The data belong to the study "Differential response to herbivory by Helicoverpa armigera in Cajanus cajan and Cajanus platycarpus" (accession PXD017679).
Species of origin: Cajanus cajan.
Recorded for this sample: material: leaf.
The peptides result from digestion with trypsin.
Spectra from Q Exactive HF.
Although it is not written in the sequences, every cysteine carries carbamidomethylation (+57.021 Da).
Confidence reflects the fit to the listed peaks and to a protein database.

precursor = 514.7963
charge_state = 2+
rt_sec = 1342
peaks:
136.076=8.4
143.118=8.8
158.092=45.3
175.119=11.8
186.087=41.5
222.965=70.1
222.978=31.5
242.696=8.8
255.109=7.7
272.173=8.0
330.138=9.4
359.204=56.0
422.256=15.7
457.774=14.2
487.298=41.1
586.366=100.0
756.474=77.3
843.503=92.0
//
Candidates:
* NASGIVKPSR - firm, 99%
Molecular formula: C43H77N15O14
Bonds covered: 8 of 9
Species: Cajanus cajan
Neutral mass: 1027.578 Da
Residues whose order the peaks leave open: P8-S9
Explained peaks:
- 586.366: y5
- 843.503: y8
- 756.474: y7
- 359.204: y3
- 158.092: a2
- 186.087: b2
- 487.298: y4
- 422.256: y8^2
- 457.774: y9^2
- 175.119: y1
- 330.138: b4
- 255.109: b3-H2O